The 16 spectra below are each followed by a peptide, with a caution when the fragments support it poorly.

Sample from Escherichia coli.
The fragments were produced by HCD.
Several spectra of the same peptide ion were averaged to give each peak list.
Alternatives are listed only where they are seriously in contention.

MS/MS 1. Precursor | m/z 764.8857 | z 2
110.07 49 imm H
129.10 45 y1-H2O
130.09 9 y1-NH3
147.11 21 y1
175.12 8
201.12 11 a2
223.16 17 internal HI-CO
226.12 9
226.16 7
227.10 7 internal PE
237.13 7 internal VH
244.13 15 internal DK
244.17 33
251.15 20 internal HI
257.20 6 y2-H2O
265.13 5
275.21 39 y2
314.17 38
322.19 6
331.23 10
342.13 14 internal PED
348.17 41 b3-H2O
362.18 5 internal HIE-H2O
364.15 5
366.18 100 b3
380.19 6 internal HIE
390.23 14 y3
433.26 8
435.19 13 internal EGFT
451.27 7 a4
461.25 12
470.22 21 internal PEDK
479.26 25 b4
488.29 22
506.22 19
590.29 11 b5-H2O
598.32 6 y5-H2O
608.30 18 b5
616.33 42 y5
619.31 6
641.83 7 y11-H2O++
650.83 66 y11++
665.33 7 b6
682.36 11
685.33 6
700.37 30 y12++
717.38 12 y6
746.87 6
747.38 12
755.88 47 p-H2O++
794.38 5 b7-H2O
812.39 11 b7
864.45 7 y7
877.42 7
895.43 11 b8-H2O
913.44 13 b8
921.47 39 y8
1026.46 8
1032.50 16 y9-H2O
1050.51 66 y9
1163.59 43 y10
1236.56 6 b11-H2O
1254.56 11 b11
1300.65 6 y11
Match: EVHIEGFTPEDKK (confidence 0.99)
Monoisotopic mass: 1527.7569 Da | Order not fixed by the main ion series: P9-E10

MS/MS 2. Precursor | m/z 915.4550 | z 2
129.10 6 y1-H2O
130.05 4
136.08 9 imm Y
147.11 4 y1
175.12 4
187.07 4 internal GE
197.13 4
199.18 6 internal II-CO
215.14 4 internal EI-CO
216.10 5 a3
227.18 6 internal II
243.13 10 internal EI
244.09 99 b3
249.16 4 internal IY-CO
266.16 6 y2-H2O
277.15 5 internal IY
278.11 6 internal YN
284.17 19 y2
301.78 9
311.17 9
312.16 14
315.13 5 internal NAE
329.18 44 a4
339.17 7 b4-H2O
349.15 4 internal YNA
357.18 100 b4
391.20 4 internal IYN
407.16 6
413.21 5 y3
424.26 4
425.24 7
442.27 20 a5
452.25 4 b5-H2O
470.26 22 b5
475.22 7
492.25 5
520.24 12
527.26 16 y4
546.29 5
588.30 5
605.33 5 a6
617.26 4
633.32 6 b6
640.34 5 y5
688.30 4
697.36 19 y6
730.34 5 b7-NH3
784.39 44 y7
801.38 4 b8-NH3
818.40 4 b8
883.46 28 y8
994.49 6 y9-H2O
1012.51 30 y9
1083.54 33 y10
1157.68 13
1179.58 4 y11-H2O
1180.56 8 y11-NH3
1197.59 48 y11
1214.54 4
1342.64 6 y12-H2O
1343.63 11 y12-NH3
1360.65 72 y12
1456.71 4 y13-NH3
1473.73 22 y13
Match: GGEIIYNAEVSGLNEHK (confidence 0.99)
Monoisotopic mass: 1828.8955 Da | Protein match: L-2-hydroxyglutarate dehydrogenase (lhgD, P37339) | Residues: 162-178 | Organism: Escherichia coli | Order not fixed by the main ion series: G1-E3

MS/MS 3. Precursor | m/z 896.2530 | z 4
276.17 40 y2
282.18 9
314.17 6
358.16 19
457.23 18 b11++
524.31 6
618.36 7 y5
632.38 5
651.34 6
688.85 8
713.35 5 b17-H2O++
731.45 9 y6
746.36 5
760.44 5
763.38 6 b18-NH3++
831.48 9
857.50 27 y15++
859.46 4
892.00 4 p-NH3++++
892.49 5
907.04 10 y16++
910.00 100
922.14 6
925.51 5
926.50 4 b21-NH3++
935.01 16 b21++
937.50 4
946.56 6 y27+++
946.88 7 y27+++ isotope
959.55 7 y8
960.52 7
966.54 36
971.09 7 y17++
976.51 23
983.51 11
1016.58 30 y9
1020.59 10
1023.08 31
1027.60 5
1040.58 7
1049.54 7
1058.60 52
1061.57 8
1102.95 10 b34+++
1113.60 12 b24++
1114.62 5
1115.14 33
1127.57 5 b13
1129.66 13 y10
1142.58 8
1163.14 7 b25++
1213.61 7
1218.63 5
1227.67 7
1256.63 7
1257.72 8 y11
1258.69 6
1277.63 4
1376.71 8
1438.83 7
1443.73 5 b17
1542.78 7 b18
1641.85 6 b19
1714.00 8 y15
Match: GDTAGTGGKPATLSTGAVVKVPLFVQIGEVIKVDTR (confidence 0.99)
Monoisotopic mass: 3580.9828 Da | Protein match: Elongation factor P (efp, P0A6N4) | Residues: 144-179 | Organism: Escherichia coli | Order not fixed by the main ion series: G1-K9, P10-A11, T12-L13, S14-A17, P22-F24, E29-V30, K32-D34, T35-R36

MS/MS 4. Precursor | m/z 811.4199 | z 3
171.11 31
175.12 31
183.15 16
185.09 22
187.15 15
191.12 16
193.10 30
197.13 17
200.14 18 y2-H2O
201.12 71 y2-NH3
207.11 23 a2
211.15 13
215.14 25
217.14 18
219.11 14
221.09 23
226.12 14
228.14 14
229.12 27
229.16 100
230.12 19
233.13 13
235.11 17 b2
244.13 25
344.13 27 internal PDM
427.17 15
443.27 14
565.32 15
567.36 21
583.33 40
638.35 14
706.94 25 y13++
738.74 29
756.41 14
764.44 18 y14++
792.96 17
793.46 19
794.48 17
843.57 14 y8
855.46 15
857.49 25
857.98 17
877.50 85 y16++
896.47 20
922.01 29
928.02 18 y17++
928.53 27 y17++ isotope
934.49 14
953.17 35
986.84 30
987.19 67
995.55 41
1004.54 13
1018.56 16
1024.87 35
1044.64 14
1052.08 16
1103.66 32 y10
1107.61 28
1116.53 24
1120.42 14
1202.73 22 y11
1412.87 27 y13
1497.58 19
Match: FSPDMTPEDPIVMESIKLALAK (confidence 0.90)
Monoisotopic mass: 2431.2379 Da | Protein match: Thioredoxin/glutathione peroxidase BtuE (btuE, P06610) | Residues: 162-183 | Organism: Escherichia coli | Order not fixed by the main ion series: F1-S2, P3-M5, P7-E8, P10-I11, M13-E14, S15-K22

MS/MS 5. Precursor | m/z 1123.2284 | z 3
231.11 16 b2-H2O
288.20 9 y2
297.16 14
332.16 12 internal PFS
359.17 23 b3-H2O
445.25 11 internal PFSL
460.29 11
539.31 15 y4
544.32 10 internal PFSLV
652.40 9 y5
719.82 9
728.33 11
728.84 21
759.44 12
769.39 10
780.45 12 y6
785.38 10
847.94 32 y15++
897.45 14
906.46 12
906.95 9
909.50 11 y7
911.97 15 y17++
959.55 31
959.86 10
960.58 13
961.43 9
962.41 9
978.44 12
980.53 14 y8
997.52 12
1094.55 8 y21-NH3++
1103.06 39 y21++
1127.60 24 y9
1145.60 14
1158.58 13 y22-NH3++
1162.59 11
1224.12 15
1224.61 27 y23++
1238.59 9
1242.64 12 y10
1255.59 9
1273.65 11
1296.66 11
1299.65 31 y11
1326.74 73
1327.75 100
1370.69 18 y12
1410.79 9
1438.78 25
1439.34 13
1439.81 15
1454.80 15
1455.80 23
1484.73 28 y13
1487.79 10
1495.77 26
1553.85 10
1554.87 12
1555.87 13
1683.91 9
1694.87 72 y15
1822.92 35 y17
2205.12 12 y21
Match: FTQPFSLVN(deam)QPDAVGAPINAGDFAEQINHIR (confidence 0.98)
Monoisotopic mass: 3366.6633 Da | Protein match: Membrane-bound lytic murein transglycosylase A (mltA, P0A935) | Residues: 37-67 | Organism: Escherichia coli | Order not fixed by the main ion series: F1-V8, N9-Q10, P11-V14, G15-A16, P17-I18, N28-H29, I30-R31

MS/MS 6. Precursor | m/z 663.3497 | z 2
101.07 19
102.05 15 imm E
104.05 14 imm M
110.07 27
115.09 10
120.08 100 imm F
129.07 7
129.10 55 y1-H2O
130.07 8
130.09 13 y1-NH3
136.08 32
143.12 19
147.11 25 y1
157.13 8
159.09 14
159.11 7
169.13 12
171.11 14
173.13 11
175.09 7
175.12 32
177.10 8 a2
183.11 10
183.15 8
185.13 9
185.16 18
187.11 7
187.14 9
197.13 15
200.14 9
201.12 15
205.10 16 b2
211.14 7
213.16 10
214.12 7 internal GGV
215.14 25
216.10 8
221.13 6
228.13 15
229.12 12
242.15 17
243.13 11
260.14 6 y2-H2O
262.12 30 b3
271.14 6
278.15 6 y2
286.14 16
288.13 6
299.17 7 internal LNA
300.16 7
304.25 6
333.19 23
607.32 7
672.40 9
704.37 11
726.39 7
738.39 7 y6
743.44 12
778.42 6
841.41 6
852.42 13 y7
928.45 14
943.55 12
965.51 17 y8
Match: FGGVLNAFELMK (confidence 0.99)
Monoisotopic mass: 1324.6849 Da | Protein match: Isocitrate lyase (aceA, P0A9G6) | Residues: 162-173 | Organism: Escherichia coli | Order not fixed by the main ion series: F1-G2, A7-L10

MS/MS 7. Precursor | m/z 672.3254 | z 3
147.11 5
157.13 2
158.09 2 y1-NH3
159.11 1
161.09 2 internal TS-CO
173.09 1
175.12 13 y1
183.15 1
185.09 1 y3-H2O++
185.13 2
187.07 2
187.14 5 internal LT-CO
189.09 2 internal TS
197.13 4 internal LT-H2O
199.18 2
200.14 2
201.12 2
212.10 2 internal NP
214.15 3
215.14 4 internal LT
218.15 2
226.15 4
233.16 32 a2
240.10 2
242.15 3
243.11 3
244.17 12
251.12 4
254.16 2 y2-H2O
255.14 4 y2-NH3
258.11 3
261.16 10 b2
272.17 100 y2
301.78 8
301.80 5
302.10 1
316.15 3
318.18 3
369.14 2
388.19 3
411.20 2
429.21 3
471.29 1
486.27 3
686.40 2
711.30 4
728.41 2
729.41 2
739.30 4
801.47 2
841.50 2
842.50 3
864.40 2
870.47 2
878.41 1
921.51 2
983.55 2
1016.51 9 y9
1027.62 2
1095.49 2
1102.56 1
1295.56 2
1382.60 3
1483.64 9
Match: FLTSSNPDHPTGNIFDPR (confidence 0.60)

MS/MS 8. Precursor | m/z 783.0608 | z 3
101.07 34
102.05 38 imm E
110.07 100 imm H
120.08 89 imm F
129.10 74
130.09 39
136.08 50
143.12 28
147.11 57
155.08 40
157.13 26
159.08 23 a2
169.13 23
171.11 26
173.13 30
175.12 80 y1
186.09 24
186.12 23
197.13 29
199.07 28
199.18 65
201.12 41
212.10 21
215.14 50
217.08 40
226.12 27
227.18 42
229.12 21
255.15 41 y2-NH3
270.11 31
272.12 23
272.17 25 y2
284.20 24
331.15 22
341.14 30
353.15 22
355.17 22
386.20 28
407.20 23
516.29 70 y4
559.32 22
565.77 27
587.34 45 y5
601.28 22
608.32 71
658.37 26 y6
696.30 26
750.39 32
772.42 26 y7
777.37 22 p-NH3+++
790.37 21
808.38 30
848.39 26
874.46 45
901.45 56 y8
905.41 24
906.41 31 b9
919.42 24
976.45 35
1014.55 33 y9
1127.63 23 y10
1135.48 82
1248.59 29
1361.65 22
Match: GEHPN(deam)EIAGAATALLENAAPFPR (confidence 0.90)
Monoisotopic mass: 2346.1604 Da | Protein match: Bifunctional protein TrpGD (trpGD, P00904) | Residues: 246-268 | Organism: Escherichia coli | Order not fixed by the main ion series: G1-G9, A10-A13, P20-F21

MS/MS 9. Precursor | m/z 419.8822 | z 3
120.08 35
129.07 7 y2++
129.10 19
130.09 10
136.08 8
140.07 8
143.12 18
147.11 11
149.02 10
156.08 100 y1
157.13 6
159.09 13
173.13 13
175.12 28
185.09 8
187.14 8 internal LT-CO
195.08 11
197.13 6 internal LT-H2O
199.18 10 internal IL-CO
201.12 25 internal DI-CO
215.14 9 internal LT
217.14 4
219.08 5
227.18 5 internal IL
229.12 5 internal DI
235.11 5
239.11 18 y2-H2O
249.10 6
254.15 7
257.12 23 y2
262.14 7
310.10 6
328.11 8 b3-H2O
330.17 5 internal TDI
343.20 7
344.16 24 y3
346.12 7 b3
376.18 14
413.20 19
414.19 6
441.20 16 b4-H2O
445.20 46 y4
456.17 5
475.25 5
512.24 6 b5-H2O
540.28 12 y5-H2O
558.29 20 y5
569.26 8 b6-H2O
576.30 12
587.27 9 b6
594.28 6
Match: ETDIAGILTSTH (confidence 0.99)
Monoisotopic mass: 1256.6248 Da | Protein match: Uncharacterized protein YccU (yccU, P75874) | Residues: 3-14 | Organism: Escherichia coli | Order not fixed by the main ion series: E1-D3, I4-G6

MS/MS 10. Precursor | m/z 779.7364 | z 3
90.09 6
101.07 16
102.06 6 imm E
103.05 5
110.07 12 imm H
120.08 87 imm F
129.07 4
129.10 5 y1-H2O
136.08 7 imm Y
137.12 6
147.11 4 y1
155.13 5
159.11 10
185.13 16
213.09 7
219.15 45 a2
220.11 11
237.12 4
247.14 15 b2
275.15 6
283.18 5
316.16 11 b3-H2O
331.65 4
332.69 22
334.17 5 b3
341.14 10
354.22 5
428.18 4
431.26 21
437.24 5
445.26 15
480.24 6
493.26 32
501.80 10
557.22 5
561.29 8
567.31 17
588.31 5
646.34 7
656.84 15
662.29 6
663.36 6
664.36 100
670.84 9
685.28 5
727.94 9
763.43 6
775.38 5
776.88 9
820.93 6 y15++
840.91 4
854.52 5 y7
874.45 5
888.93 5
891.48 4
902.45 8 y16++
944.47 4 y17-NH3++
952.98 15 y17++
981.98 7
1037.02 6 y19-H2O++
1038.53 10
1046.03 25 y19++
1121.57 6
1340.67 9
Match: FVSVTYGANSGERDRTHSIIK (confidence 0.90)
Monoisotopic mass: 2336.1873 Da | Protein match: 5,10-methylenetetrahydrofolate reductase (metF, P0AEZ1) | Residues: 55-75 | Organism: Escherichia coli | Order not fixed by the main ion series: F1-V2, G7-D14, R15-I20

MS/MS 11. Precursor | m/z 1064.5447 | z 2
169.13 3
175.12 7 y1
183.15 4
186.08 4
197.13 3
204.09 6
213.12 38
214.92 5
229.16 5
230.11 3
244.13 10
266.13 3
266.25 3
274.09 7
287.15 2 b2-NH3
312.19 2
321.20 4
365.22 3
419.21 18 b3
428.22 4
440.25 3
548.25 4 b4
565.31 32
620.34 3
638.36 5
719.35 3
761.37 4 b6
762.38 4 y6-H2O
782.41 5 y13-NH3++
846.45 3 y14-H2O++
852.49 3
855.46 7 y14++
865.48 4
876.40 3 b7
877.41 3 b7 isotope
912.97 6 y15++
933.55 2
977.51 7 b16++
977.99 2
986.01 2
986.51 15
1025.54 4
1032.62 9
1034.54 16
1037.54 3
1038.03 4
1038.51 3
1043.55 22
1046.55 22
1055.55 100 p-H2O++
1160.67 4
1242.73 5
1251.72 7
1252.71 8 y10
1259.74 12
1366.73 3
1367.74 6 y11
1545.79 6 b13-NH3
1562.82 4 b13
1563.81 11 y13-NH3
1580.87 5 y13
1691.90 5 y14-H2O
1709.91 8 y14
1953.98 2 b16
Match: FRDEGRDVLLFVDN(deam)IYR (confidence 0.90)
Monoisotopic mass: 2127.0749 Da | Protein match: ATP synthase subunit beta (atpD, P0ABB4) | Residues: 231-247 | Organism: Escherichia coli | Order not fixed by the main ion series: F1-R2, G5-R6, V8-D13, N14-Y16

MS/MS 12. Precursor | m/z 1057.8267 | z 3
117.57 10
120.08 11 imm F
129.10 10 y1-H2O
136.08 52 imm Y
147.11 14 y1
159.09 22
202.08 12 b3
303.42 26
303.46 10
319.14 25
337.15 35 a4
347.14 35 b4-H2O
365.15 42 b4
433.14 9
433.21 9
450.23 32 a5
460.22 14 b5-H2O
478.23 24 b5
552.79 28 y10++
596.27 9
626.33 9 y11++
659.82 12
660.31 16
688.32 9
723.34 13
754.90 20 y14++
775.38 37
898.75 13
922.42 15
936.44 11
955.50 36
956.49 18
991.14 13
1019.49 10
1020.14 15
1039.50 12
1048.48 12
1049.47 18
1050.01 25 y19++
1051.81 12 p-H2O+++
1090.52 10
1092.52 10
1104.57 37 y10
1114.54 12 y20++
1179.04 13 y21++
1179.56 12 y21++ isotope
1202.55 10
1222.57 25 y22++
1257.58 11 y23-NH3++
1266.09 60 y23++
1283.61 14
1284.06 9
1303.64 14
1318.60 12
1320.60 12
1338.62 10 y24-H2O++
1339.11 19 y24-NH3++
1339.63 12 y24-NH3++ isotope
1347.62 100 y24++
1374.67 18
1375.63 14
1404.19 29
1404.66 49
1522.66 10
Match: GGSYIYSSEEGFRDDIGSFPNGERAIGYK (confidence 0.90)
Monoisotopic mass: 3170.4581 Da | Protein match: Protease 7 (ompT, P09169) | Residues: 165-193 | Organism: Escherichia coli | Order not fixed by the main ion series: G1-S3, G11-D15, I16-S18, P20-Y28

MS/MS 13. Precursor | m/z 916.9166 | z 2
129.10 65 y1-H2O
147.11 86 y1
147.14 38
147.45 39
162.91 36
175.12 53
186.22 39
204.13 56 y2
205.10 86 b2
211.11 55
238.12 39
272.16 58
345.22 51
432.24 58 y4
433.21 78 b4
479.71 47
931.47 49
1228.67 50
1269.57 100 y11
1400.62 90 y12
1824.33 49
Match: FGIDMN(deam)TDYTLEEVGK (confidence 0.90)
Monoisotopic mass: 1831.8186 Da | Protein match: RNA polymerase sigma factor RpoD (rpoD, P00579) | Residues: 563-578 | Organism: Escherichia coli | Order not fixed by the main ion series: F1-G2, I3-D4, N6-E12, E13-V14

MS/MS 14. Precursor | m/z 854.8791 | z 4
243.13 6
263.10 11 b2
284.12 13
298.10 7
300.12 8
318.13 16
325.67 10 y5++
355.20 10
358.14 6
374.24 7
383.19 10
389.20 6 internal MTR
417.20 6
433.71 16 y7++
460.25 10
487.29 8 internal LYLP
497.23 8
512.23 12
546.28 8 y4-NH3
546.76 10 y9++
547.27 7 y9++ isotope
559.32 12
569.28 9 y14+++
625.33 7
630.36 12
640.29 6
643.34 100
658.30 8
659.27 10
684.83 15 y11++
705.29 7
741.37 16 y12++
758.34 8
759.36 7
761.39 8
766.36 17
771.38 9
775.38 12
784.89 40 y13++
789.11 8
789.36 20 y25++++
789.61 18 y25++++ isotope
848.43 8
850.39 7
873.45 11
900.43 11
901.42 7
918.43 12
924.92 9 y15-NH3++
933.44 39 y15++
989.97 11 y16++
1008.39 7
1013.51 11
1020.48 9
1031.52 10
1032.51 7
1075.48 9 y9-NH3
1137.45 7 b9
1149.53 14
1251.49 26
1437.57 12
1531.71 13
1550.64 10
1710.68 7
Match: FDFPDRDDEN(deam)WLC(cam)HSLYLPESESMTRR (confidence 0.90)
Monoisotopic mass: 3415.4874 Da | Protein match: Succinate dehydrogenase flavoprotein subunit (sdhA, P0AC41) | Residues: 543-569 | Organism: Escherichia coli | Order not fixed by the main ion series: F1-D2, F3-E9, N10-W11, Y17-L18, P19-E20, S21-E22, S23-R27

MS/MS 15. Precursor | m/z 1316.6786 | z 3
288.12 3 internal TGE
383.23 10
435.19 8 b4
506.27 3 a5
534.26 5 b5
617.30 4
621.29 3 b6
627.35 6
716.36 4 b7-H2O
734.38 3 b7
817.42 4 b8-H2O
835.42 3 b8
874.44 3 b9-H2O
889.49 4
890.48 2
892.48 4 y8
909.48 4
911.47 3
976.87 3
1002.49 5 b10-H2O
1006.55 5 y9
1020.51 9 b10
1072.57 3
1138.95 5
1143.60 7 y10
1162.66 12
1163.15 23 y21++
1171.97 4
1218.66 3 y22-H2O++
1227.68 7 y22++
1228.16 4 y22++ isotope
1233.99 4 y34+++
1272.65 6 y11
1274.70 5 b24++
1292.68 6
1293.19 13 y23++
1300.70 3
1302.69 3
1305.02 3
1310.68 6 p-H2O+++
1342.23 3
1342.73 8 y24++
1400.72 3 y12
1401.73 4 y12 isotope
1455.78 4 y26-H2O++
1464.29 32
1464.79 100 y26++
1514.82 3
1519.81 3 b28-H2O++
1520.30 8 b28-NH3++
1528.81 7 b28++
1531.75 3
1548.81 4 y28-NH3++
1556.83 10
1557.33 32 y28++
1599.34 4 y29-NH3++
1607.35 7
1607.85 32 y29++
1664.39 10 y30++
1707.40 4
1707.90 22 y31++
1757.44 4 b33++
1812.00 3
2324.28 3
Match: FTGEVSLTGQPFVMEPSKTVGQ(deam)LLKEHNAEVTGFIR (confidence 0.45) or FTGEVSLTGQPFVMEPSKTVGQLLKEHN(deam)AEVTGFIR (confidence 0.40)
Localization is not certain.
Protein match: Elongation factor Ts (tsf, P0A6P1) | Residues: 223-258 | Organism: Escherichia coli

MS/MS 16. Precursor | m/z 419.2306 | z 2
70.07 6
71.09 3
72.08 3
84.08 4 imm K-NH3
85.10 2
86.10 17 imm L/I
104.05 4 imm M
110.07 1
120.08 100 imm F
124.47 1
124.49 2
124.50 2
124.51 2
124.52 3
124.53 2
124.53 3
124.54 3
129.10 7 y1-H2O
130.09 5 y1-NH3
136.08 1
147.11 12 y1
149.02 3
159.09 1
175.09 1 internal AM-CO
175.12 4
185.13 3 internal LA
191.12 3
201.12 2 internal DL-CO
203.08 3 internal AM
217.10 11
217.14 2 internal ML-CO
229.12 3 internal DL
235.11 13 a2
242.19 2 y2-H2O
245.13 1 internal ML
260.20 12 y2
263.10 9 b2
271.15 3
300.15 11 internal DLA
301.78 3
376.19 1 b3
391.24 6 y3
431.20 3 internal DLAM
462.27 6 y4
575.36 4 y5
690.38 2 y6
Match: FDLAMLK (confidence 0.99)
Monoisotopic mass: 836.4466 Da | Protein match: Translocation and assembly module subunit TamB (tamB, P39321) | Residues: 734-740 | Organism: Escherichia coli | Order not fixed by the main ion series: none